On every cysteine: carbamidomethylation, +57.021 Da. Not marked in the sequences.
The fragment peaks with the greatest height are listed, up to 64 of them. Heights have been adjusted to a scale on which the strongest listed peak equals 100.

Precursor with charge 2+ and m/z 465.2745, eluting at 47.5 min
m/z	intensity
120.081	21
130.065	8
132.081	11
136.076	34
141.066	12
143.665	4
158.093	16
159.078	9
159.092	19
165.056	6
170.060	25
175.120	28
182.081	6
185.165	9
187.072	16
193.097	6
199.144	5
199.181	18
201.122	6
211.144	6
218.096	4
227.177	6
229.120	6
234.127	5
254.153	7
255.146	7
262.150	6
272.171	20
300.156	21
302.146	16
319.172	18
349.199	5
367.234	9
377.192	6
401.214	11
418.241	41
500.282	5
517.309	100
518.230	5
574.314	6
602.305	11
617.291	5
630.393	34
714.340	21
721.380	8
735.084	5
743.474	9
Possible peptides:
  ADLIVVGSR (0.99)
Formula: C40H72N12O13
Precursor error: +0.3 ppm
Intensity explained: 56%
From protein: Universal stress protein (uspG1, B4EX84)
Position in protein: 109-117
Species: Proteus mirabilis
Residues the ladder does not order: A1-D2
Assignments: y1-NH3+ = 158.09; a2+ = 159.08; y1+ = 175.12; b2+ = 187.07; internal-VV = 199.14; internal-LI-CO = 199.18; internal-DL-CO = 201.12; internal-LI = 227.18; internal-DL = 229.12; y2+ = 262.15; b3+ = 300.16; y3-NH3+ = 302.15; y3+ = 319.17; y4-NH3+ = 401.21; y4+ = 418.24; y5-NH3+ = 500.28; y5+ = 517.31; y6+ = 630.39; y7+ = 743.47

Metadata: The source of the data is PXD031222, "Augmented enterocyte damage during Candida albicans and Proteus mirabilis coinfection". Organisms in this study: Candida albicans and Proteus mirabilis HI4320. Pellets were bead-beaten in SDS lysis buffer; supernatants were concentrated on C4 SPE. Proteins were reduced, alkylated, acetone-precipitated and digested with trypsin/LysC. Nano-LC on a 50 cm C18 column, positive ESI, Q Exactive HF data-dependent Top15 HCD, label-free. Conditions of this sample: strain: HI4320; medium: KBM cell culture medium; treatment: none (unconditioned medium); time: 5 h. Digestion: trypsin. The mass spectrometer used for acquisition was Q Exactive HF.